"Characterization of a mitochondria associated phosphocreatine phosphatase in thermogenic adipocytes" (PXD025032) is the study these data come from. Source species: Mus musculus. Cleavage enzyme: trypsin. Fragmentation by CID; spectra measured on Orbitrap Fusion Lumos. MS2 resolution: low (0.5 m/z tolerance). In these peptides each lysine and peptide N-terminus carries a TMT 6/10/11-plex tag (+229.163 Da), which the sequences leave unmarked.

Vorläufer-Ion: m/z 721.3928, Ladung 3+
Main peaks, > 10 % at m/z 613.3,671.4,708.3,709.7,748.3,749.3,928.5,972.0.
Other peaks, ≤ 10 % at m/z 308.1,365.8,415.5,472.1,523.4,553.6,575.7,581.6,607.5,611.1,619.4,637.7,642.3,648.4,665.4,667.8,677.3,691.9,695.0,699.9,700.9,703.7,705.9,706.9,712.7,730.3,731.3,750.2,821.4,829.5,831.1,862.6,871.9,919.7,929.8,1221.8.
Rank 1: EATQAVLDKPETLSSD
Probability: 0.99
Lower-ranked matches: -
Intensity explained: 67% | Bond coverage: 6 of 15 | Organism: Mus musculus | Observed mass: 2161.157 Da | Specificity: one end was not made by the enzyme | Stretches of unproven order: E1-V6, L7-K9, P10-E11, S15-D16
Ion assignments:
m/z 708.3: b9++
m/z 928.5: b13++
m/z 748.3: y7
m/z 749.3: y7 13C
m/z 972.0: b14++
m/z 871.9: b12++
m/z 821.4: b11++
m/z 642.3: b4-NH3
m/z 667.8: y10++
m/z 308.1: y3
m/z 862.6: b12-H2O++